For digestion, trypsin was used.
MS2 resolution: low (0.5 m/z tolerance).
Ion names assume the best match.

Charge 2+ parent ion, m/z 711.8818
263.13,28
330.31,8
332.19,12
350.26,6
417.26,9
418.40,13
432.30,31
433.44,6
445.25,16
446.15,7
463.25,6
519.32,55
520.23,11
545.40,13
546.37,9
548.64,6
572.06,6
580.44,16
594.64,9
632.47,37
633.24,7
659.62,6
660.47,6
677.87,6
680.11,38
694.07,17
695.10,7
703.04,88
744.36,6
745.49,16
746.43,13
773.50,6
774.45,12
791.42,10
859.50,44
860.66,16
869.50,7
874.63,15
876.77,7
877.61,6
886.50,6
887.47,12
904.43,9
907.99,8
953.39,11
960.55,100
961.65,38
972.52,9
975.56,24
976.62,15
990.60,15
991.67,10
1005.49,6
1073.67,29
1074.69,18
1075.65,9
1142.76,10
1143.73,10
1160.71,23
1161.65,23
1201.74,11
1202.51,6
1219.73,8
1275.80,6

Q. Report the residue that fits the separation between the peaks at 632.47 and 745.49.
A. Gap: 113.02 | Match: leucine or isoleucine (L/I) | Residue mass: 113.08

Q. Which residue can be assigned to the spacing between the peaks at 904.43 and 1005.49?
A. The separation is 101.06, consistent with threonine (T) at residue mass 101.05.

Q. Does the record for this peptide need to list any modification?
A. Yes (oxidation on M1).

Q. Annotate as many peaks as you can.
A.
- 263.13: b2
- 332.19: b3-H2O
- 350.26: b3
- 418.40: y4
- 445.25: b4-H2O
- 463.25: b4
- 519.32: y5
- 520.23: y5 M+1
- 632.47: y6
- 703.04: p-H2O 2+
- 745.49: y7
- 773.50: b7-H2O
- 791.42: b7
- 859.50: y8
- 860.66: y8 M+1
- 886.50: b8-H2O
- 887.47: b8-NH3
- 904.43: b8
- 960.55: y9
- 961.65: y9 M+1
- 1005.49: b9
- 1073.67: y10
- 1074.69: y10 M+1
- 1142.76: y11-H2O
- 1160.71: y11
- 1219.73: b11
- 1275.80: y12

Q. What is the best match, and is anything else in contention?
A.
1) M(ox)DSITNLITTLGK 99%